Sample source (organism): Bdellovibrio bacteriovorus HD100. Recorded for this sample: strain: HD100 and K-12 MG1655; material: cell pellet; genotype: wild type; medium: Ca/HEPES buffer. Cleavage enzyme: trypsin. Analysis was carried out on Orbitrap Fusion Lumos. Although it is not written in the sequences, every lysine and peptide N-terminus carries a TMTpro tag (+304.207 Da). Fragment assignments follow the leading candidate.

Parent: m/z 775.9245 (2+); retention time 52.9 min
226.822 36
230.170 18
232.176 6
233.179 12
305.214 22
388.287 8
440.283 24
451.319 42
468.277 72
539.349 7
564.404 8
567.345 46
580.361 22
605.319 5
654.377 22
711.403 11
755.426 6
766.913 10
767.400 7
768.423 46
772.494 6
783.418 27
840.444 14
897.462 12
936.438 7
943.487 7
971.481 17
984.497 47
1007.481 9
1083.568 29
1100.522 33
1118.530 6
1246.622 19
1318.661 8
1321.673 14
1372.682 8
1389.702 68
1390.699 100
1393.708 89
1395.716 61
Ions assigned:
ion	m/z
y1+ +K	451.319
y2+ +E	580.361
y3+ +M	711.403
y4+ +G	768.423
y5+ +E	897.462
y6+ +S	984.497
y7+ +V	1083.568
b1+ +Y	468.277
b2+ +V	567.345
b3+ +S	654.377
b4+ +E	783.418
b5+ +G	840.444
b6+ +M	971.481
b7+ +E	1100.522
a1+	440.283
a2+	539.349
a4+	755.426
a6+	943.487
prec-H2O++	766.913
cleaved tag	305.214
Call: YVSEGMEK (confidence 99%)
PTMs: only the fixed ones; Formula: C56[13C]14H113N11[15N]4O21S; Monoisotopic mass: 1549.8307 Da; Precursor mass error: +2.4 ppm; Intensity explained: 51%; Bond coverage: 7 of 7; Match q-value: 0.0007; From protein: Phosphatidate phosphatase APP1 catalytic domain-containing protein (Bd1034, Q6MP33); Protein positions: 19-26; Species: Bdellovibrio bacteriovorus